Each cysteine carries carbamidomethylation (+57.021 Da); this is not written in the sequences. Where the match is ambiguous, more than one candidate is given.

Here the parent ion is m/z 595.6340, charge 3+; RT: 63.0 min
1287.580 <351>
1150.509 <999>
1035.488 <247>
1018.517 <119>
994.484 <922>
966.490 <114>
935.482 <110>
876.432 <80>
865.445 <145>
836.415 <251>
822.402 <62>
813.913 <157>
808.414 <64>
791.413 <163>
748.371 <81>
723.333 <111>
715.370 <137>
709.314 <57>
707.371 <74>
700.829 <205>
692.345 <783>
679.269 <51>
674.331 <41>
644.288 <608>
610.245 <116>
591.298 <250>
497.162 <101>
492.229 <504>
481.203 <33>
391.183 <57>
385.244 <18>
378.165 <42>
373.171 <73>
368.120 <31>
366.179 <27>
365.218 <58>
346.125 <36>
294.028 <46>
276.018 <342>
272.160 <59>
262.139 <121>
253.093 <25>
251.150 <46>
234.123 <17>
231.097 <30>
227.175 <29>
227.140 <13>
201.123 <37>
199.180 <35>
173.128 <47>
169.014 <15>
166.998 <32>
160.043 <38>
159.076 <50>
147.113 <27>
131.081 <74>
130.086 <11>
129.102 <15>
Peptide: SALILHDDEVTVTEDK
ID confidence: confident, 99%
Elemental formula: C76H125N19O30 | Theoretical neutral mass: 1783.8840 Da | Error: -2.1 ppm | Matched intensity: 78% | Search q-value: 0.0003 | From protein: Large ribosomal subunit protein P1 (RPLP1, P05386) | Position in protein: 12-27 | Observed mass: 1783.880 Da | Peptide ends: one end was not made by the enzyme | Stretches of unproven order: S1-A2
Fragment ions: y10 1150.509 | b9 994.484 | y6 692.345 | y11++ 644.288 | y4 492.229 | y11 1287.580 | y5 591.298 | y9 1035.488 | y12++ 700.829 | y7 791.413 | y14++ 813.913 | b8 865.445 | y2 262.139 | a9 966.490 | int. HDDE 497.162 | y13-H2O++ 748.371 | a2 131.081 | y3-H2O 373.171 | b3 272.160 | y3 391.183 | b2 159.076 | int. VT-CO 173.128 | int. LH 251.150 | y6-H2O 674.331 | int. VT 201.123 | int. TED 346.125 | int. LI-CO 199.180 | int. LHDD 481.203 | int. HDD 368.120 | int. TE 231.097 | int. LI 227.175 | int. LHD 366.179 | y1 147.113 | int. HD 253.093 | b4 385.244 | y1-H2O 129.102 | y1-NH3 130.086

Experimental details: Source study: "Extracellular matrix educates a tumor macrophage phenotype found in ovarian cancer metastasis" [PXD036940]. Taxon: Homo sapiens. Sample conditions: clinical group: ovarian cancer metastasis; extract: ECM enrichment, urea solubilization, trypsin digest. Proteins were proteolysed with trypsin. What were the spectra measured on? Q Exactive.